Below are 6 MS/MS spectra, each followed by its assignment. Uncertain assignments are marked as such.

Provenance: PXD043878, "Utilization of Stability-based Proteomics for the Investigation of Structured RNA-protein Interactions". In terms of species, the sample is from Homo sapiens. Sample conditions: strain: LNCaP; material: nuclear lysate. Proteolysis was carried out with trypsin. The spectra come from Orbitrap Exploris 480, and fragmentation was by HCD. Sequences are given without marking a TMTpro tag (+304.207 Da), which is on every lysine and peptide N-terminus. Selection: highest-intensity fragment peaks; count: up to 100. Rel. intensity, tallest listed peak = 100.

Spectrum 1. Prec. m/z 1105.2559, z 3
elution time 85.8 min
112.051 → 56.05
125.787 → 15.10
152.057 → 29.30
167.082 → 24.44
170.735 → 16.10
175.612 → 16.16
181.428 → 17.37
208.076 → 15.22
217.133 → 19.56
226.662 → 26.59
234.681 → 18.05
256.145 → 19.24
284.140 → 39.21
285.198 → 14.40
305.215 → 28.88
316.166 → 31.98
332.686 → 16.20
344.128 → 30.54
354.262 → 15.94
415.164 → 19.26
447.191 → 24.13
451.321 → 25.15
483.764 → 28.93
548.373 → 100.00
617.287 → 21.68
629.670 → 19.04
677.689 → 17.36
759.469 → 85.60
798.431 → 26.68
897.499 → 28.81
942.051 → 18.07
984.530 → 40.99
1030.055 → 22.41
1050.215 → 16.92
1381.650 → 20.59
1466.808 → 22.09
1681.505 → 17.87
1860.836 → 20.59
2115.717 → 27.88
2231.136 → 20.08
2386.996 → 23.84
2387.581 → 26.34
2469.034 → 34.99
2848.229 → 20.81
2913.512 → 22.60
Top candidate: SFGTTVSPWVVPMDALM(ox)PFAVPNPK selected as M+1 [55%]; SFGTTVSPWVVPM(ox)DALMPFAVPNPK selected as M+1 [30%]
The fragments leave the site open.
Source protein: Fumarylacetoacetase (FAH, P16930)
Ion assignments for the first candidate: 305.215 whole tag; 316.166 int. PFA; 344.128 int. PMD; 415.164 int. PMDA; 447.191 int. DALM(ox); 451.321 y1; 548.373 y2; 759.469 y4; 798.431 b5; 897.499 b6; 984.530 b7

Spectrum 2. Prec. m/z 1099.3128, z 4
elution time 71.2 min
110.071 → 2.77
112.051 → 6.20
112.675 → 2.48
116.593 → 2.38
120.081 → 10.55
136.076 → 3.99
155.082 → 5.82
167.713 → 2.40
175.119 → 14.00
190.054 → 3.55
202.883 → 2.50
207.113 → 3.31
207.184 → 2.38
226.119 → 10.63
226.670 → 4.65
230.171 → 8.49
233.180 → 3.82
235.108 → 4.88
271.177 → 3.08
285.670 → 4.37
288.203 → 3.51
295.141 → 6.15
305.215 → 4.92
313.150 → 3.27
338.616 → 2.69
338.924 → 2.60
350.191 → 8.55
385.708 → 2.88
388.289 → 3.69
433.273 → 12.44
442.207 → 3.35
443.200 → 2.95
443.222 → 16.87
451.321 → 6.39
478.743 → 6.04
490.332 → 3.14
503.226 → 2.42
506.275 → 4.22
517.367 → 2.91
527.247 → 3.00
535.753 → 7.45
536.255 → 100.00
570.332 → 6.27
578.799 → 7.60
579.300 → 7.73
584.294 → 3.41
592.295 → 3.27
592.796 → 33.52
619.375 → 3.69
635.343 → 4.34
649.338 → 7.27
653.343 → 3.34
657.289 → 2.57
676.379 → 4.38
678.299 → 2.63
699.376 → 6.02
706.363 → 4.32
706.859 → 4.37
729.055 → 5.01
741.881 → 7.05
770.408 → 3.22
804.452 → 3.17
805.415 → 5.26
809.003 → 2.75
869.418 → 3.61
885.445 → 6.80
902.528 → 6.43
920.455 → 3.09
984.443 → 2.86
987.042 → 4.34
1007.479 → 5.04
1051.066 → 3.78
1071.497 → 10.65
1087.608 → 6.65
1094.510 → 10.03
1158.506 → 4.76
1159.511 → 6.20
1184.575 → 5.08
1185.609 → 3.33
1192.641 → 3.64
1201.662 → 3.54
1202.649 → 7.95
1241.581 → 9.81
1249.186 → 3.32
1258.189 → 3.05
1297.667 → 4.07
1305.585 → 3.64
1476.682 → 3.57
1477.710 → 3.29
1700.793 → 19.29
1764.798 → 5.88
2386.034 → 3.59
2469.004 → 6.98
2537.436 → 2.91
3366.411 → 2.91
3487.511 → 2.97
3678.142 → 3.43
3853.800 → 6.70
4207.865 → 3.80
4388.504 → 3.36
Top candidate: QHEADADLINAGKETVTILPGASFFSSDESFAM(ox)IR selected as M+2 [99%]
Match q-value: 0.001 | Source protein: Succinyl-CoA:3-ketoacid coenzyme A transferase 1, mitochondrial (OXCT1, P55809)
Ion assignments: 110.071 imm. H; 120.081 imm. F; 155.082 int. PG; 175.119 y1; 207.113 int. SF-CO; 226.119 int. PGA; 235.108 int. SF; 271.177 y2-NH3; 285.670 b2 2+; 288.203 y2; 305.215 whole tag; 313.150 int. PGAS; 350.191 b3 2+; 385.708 b4 2+; 433.273 b1; 443.222 b5 2+; 478.743 b6 2+; 490.332 int. GK; 506.275 y4; 527.247 b7-H2O 2+; 536.255 b7 2+; 570.332 b2; 592.796 b8 2+; 619.375 int. GKE; 649.338 b9 2+; 653.343 y5; 676.379 y6-CH4SO; 699.376 b3; 706.363 b10 2+; 706.859 b10 2+ M+1; 741.881 b11 2+; 770.408 b4; 805.415 y7-CH4SO; 869.418 y7; 885.445 b5; 984.443 y8; 1007.479 y9-CH4SO; 1051.066 b14 2+; 1071.497 b7; 1094.510 y10-CH4SO; 1158.506 y10; 1159.511 y10 M+1; 1184.575 b8; 1192.641 b17-H2O 2+; 1201.662 b17 2+; 1241.581 y11-CH4SO; 1249.186 b18-H2O 2+; 1258.189 b18 2+; 1297.667 b9; 1305.585 y11; 1700.793 y16-CH4SO; 1764.798 y16

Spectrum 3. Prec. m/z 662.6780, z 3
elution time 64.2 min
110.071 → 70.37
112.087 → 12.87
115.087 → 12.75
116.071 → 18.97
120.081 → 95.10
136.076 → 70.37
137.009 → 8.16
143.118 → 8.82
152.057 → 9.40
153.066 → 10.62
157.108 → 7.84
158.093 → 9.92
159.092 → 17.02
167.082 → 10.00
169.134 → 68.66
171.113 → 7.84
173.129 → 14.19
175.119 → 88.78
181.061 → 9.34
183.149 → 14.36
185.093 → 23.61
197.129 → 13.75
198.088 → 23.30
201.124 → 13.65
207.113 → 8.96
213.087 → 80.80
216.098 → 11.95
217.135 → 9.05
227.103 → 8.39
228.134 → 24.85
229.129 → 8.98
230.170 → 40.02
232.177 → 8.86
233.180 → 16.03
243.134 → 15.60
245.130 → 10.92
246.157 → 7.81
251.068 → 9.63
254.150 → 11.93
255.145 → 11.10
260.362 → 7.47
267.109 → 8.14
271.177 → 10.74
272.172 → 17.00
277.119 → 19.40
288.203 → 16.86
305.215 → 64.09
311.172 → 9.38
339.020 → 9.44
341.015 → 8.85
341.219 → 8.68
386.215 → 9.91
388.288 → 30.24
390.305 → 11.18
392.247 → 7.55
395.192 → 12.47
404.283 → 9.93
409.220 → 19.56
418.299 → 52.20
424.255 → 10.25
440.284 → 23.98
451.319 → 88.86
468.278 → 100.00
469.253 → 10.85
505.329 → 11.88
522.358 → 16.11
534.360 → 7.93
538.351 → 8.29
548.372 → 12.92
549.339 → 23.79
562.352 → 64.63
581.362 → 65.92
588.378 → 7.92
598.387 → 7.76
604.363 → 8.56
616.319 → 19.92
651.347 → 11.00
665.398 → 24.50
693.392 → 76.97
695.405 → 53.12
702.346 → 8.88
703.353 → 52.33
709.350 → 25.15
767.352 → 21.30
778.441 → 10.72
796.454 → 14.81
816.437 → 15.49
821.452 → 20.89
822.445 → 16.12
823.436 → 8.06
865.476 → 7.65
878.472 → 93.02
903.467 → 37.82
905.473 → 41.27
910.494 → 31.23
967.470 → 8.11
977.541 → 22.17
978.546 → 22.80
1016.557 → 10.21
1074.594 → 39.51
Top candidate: LSGMPDLSLSFM(ox)NPR selected as M+1 [99%]
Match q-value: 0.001 | Source protein: AP-3 complex subunit mu-1 (AP3M1, Q9Y2T2)
Ion assignments: 112.087 imm. R-NH3; 120.081 imm. F; 157.108 y1-H2O; 158.093 y1-NH3; 175.119 y1; 255.145 y2-NH3; 272.172 y2; 305.215 whole tag; 386.215 y3; 390.305 a1; 418.299 b1; 469.253 y4-CH4SO; 505.329 b2; 534.360 a3; 562.352 b3; 616.319 y5-CH4SO; 665.398 a4; 693.392 b4; 703.353 y6-CH4SO; 767.352 y6; 816.437 y7-CH4SO; 903.467 y8-CH4SO; 905.473 b6; 967.470 y8; 1016.557 y9-CH4SO

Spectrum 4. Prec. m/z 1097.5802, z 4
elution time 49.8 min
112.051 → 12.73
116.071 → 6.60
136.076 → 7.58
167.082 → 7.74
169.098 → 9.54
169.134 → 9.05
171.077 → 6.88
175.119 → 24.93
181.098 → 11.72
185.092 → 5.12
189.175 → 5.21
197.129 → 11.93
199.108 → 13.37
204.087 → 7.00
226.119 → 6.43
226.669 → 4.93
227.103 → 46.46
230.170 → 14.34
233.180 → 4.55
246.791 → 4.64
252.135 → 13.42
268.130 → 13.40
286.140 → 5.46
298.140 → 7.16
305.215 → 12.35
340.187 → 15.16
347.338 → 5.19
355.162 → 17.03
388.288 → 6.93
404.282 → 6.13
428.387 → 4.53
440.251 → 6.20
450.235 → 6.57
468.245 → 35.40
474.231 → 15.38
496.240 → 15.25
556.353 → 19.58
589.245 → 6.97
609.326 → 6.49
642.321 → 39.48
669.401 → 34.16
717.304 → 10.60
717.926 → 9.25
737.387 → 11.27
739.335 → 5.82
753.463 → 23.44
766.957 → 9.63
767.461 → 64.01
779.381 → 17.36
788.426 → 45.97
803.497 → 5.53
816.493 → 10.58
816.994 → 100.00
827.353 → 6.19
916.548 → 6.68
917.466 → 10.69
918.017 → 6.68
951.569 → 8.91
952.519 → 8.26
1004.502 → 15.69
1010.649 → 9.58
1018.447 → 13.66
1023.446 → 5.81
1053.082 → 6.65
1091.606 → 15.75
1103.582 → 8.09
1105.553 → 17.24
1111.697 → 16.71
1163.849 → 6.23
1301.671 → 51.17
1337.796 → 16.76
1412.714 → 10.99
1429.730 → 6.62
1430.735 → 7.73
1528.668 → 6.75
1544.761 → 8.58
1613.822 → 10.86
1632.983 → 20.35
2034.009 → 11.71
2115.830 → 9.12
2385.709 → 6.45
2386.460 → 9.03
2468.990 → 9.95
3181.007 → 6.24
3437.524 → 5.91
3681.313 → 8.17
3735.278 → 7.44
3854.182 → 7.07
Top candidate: SSVKTPEPVVPTAPELQPSTSTDQPVTSEPTSQVTR selected as M+1 [80%]; SSVKTPEPVVPTAPELQ(deam)PSTSTDQPVTSEPTSQVTR [10%]
The extra dalton could be deamidation or an isotope peak.
Source protein: Mediator of DNA damage checkpoint protein 1 (MDC1, Q14676)
Ion assignments for the first candidate: 167.082 int. PS-H2O; 169.098 int. AP; 169.134 int. PV-CO; 175.119 y1; 181.098 int. TP-H2O; 185.092 int. PS; 197.129 int. PV; 199.108 int. TP; 226.119 int. QP; 227.103 int. PE; 268.130 int. PST-H2O; 286.140 int. PST; 298.140 int. APE; 305.215 whole tag; 340.187 int. PEL; 450.235 y8-H2O 2+; 468.245 int. PELQ; 496.240 int. PTAPE; 556.353 b5 2+; 589.245 int. PSTSTD; 609.326 int. PTAPEL; 669.401 b7 2+; 717.926 b8 2+; 767.461 b9 2+; 788.426 y7; 816.994 b10 2+; 917.466 y8; 951.569 b13 2+; 1004.502 y9; 1010.649 b4; 1105.553 y10; 1111.697 b5; 1301.671 y12; 1337.796 b7; 1412.714 y13-NH3; 1429.730 y13; 1430.735 y13 M+1; 1544.761 y14; 1632.983 b10

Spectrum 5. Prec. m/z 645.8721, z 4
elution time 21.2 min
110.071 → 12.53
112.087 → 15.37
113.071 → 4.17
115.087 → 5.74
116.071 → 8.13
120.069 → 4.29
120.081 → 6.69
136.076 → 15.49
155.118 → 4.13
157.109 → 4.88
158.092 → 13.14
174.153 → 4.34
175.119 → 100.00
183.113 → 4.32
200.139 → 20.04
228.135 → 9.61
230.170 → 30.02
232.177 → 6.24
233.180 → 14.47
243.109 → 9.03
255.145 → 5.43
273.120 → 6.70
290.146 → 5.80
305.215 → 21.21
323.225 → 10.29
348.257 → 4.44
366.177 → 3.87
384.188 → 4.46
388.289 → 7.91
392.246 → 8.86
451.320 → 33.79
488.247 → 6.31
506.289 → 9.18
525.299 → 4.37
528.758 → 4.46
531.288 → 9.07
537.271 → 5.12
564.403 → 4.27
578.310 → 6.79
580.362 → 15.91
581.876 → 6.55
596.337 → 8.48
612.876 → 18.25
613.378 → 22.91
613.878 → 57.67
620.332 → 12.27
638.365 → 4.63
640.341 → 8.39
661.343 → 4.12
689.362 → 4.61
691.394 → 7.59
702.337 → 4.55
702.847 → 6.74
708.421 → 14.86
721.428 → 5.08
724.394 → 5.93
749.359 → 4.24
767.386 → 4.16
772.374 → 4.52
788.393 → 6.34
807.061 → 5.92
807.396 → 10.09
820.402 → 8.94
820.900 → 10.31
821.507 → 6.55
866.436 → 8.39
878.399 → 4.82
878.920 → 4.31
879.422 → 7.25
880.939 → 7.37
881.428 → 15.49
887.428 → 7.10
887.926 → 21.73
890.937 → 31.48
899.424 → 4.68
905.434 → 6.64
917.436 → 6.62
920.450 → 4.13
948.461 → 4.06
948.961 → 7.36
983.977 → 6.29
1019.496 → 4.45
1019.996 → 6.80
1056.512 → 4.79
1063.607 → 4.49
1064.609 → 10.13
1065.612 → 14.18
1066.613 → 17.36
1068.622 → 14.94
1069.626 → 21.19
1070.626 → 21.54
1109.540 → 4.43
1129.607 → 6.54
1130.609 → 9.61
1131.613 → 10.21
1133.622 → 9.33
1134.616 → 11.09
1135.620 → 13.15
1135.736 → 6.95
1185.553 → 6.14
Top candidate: SNNLEREQEQLDRIVK selected as M+1 [55%]
Ion assignments: 112.087 imm. R-NH3; 305.215 whole tag; 392.246 b1; 451.320 y1; 506.289 b2; 620.332 b3; 880.939 b12 2+

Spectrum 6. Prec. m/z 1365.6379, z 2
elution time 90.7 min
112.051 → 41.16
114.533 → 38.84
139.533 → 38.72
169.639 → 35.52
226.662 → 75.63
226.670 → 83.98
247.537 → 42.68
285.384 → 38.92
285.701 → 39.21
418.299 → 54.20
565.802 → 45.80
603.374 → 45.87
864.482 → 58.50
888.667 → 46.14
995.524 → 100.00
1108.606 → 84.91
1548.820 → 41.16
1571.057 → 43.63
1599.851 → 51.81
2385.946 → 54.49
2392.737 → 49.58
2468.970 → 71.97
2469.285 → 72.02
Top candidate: LSPDFMIGEEDDDLM(ox)DVALIGN selected as M+1 [30%]; LSPDFMIGEEDDDLM(ox)DVALIGN(deam) [25%]
The extra dalton could be deamidation or an isotope peak.
Ion assignments for the first candidate: 418.299 b1; 864.482 b5; 995.524 b6; 1108.606 b7